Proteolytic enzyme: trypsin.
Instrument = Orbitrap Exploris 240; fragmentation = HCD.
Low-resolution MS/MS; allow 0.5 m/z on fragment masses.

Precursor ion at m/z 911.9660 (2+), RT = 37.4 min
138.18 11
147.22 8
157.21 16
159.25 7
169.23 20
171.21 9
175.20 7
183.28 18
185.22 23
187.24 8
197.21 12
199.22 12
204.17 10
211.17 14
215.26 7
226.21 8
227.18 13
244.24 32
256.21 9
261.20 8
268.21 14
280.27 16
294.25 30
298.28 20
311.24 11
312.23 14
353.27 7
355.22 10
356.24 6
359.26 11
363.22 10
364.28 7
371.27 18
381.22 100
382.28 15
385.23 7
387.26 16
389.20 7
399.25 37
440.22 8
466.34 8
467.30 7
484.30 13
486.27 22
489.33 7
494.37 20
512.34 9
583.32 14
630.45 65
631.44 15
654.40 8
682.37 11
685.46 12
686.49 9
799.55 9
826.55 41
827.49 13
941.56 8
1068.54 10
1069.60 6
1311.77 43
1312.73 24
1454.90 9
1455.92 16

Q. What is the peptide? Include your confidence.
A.
- SPITIPTGDDPVPTGMPK (secure, 99%)

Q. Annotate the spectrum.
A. y1 at 147.22, y2 at 244.24, y6 at 630.45, y8 at 826.55, y9 at 941.56, y13 at 1311.77, b2 at 185.22, b3 at 298.28, b4 at 399.25, b5 at 512.34, y2-18 at 226.21, y2-17 at 227.18, b3-18 at 280.27, b4-18 at 381.22, b5-18 at 494.37, a2 at 157.21, a4 at 371.27, b4-18 13C at 382.28, y6 13C at 631.44, y8 13C at 827.49, y13 13C at 1312.73

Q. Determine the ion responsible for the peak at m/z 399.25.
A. m/z 399.25 is assigned as b4, that is, the first 4 residues (SPIT), charge 1+.

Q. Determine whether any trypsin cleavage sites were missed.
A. Missed cleavages: none.

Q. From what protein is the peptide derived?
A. Zinc finger MYM-type protein 3 (LOC552580, A0A7M7H3W4), residues 888 to 905.

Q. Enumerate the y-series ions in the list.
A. y1, y2, y6, y8, y9 and y13.